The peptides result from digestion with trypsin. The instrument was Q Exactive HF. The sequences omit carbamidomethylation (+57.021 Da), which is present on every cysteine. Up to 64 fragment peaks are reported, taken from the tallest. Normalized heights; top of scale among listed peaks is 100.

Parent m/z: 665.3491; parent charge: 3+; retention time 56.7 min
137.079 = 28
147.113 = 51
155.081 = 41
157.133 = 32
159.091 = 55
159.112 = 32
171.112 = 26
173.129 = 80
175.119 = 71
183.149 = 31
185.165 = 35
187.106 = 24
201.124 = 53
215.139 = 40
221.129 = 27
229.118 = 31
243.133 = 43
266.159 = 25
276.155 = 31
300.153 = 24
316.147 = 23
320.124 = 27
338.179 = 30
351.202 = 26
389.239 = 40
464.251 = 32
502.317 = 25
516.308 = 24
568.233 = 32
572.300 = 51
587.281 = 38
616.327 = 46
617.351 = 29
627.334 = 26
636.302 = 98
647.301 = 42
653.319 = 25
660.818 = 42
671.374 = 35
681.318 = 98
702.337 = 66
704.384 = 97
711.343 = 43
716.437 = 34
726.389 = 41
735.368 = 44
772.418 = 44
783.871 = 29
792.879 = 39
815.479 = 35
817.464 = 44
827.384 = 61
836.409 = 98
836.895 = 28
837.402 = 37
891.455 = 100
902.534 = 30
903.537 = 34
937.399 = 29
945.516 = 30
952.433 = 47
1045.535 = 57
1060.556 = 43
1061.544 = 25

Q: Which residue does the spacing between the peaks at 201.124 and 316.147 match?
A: Gap of 115.023 observed, consistent with residue mass 115.027 for aspartate (D).

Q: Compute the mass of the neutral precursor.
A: Taking the proton mass 1.00728 off the m/z and then multiplying by 3 gives 1993.025 Da.

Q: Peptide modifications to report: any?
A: Reportable modification: yes; oxidation on M18.

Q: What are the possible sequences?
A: SLDDHLPLPGITVGDIGM[+15.9949]K
Estimated confidence: near certain, 99%

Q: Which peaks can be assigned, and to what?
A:
147.113  y1
173.129  a2
201.124  b2
316.147  b3
464.251  y4
568.233  b5
572.300  y6-CH4SO
636.302  y6
653.319  a6
671.374  y7-CH4SO
681.318  b6
735.368  y7
772.418  y8-CH4SO
836.409  y8
891.455  b8
1045.535  b10

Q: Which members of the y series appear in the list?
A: y1, y4, y6, y7 and y8.

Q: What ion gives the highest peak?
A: What appears at m/z 891.455 is b8, namely the first 8 residues (SLDDHLPL), charge 1+.